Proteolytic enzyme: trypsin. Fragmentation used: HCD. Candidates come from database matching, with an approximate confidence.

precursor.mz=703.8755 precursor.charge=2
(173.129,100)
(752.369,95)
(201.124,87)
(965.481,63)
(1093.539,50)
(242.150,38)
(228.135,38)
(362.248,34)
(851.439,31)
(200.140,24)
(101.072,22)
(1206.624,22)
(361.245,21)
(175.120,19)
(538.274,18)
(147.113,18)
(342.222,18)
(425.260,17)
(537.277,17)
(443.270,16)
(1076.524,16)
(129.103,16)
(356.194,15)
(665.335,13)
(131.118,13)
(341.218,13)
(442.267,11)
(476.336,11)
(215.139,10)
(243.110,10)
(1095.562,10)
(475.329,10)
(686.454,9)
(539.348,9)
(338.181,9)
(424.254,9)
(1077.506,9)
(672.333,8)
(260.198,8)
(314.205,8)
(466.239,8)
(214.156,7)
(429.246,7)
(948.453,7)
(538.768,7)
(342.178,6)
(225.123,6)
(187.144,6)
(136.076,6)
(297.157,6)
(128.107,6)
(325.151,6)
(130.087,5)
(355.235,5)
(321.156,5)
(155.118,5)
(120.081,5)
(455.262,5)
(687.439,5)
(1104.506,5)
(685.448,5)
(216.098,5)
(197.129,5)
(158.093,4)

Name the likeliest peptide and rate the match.
TVIQNVSQAQYR
Match confidence: 0.99

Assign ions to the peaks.
  101.072 imm(Q)
  136.076 imm(Y)
  158.093 y1-NH3
  173.129 a2
  175.120 y1
  201.124 b2
  214.156 internal IQ-CO
  216.098 internal SQ
  242.150 internal IQ
  243.110 internal QN
  314.205 b3
  321.156 y2-NH3
  338.181 y2
  341.218 internal VIQ
  342.178 internal QNV
  356.194 internal IQN
  424.254 b4-H2O
  442.267 b4
  455.262 internal VIQN
  466.239 y3
  537.277 y4
  538.274 y9-H2O++
  665.335 y5
  752.369 y6
  851.439 y7
  948.453 y8-NH3
  965.481 y8
  1076.524 y9-NH3
  1093.539 y9
  1206.624 y10